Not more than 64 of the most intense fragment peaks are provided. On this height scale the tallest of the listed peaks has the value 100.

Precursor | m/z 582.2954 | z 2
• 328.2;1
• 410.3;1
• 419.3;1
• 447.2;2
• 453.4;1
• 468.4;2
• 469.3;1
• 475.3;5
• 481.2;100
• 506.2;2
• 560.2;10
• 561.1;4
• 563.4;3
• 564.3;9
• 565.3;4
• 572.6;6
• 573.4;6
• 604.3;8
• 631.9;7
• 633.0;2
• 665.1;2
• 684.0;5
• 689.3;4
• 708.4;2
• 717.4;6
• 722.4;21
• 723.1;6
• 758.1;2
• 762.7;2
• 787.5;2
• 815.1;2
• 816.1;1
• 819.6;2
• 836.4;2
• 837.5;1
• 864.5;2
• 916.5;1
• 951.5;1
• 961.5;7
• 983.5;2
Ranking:
1) SDPFLEFFR[Label:13C(6)] - firm
Mods: a heavy SILAC label on R9
Molecular formula: C50[13C]6H76N12O15
Mass error: +0.7 ppm
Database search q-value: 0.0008
Source protein: Copine-1 (CPNE1, Q99829)
Position in protein: 158-166
Protein's organism: Homo sapiens
Measured neutral mass: 1162.576 Da
Residues whose order the peaks leave open: S1-D2, P3-F4, F7-R9
Marked peaks: 475.3 -> y3, 481.2 -> y7++, 560.2 -> b5, 561.1 -> b5 iso1, 573.4 -> parent-H2O++, 604.3 -> y4, 689.3 -> b6, 717.4 -> y5, 961.5 -> y7

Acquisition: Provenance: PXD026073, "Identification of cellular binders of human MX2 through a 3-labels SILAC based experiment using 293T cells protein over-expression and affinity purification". Sample source (organism): Homo sapiens. Recorded for this sample: strain: 293T; material: cell lysate; extract: streptavidin affinity purification. The enzyme used for digestion was trypsin. Spectra from LTQ Orbitrap Velos. Fragments were measured at unit resolution, so match them within 0.5 m/z.